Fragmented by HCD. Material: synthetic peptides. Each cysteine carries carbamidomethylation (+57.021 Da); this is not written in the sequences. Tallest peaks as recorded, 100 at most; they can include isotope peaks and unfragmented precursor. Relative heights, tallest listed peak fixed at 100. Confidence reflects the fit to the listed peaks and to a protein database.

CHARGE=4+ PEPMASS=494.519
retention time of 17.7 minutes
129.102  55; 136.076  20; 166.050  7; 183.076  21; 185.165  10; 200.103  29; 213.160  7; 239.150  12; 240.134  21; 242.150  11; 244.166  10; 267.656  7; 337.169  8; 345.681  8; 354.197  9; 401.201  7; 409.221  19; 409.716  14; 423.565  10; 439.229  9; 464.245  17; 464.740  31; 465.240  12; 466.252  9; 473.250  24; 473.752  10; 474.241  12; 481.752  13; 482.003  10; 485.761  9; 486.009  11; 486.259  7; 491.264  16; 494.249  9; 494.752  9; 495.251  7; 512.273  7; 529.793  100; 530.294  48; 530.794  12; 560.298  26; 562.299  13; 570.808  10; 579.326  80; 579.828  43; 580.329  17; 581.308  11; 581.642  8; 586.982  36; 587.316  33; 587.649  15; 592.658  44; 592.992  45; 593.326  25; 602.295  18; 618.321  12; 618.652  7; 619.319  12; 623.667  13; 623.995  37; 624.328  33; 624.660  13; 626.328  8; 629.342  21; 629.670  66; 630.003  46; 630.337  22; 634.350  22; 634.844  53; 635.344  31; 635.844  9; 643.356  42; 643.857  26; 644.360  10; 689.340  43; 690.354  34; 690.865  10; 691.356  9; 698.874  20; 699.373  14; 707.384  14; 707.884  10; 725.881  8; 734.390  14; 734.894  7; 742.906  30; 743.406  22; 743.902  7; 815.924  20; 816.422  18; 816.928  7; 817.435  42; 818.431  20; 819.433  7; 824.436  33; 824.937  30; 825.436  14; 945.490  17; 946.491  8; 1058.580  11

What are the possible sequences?
1. AQKYAQQVLQKECRPK, 99%

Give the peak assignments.
244.166 (y2), 560.298 (y4), 689.340 (y5), 817.435 (y6), 409.221 (y6^2), 945.490 (y7), 473.250 (y7^2), 1058.580 (y8), 529.793 (y8^2), 579.326 (y9^2), 643.356 (y10^2), 707.384 (y11^2), 742.906 (y12^2), 824.436 (y13^2), 592.658 (y14^3), 200.103 (b2), 491.264 (b4), 562.299 (b5), 690.354 (b6), 345.681 (b6^2), 129.102 (y1-H2O), 464.245 (y7-H2O^2), 464.740 (y7-NH3^2), 634.350 (y10-H2O^2), 634.844 (y10-NH3^2), 698.874 (y11-NH3^2), 734.390 (y12-NH3^2), 815.924 (y13-NH3^2), 183.076 (b2-NH3), 337.169 (b6-NH3^2), 401.201 (b7-NH3^2), 570.808 (b10-H2O^2), 185.165 (VL-CO internal), 213.160 (VL internal), 242.150 (LQ internal), 136.076 (imm. Y), 465.240 (y7-NH3^2+i), 473.752 (y7^2+i), 530.294 (y8^2+i), 530.794 (y8^2+2i), 579.828 (y9^2+i), 580.329 (y9^2+2i), 592.992 (y14^3+i), 593.326 (y14^3+2i), 635.344 (y10-NH3^2+i), 635.844 (y10-NH3^2+2i), 643.857 (y10^2+i), 644.360 (y10^2+2i), 691.356 (b6+i), 699.373 (y11-NH3^2+i), 707.884 (y11^2+i), 734.894 (y12-NH3^2+i), 743.406 (y12^2+i), 743.902 (y12^2+2i), 816.422 (y13-NH3^2+i), 816.928 (y13-NH3^2+2i), 818.431 (y6+i), 819.433 (y6+2i), 824.937 (y13^2+i), 825.436 (y13^2+2i), 946.491 (y7+i)

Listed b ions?
b2, b4, b5 and b6.

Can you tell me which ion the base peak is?
You are looking at y8^2 at m/z 529.793, which corresponds to the last 8 residues (LQKECRPK), charge 2+.

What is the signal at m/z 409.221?
mz=409.221; ion=y6^2; description=the last 6 residues (KECRPK), charge 2+

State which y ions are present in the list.
y2, y4, y5, y6, y7, y8, y9, y10, y11, y12, y13 and y14.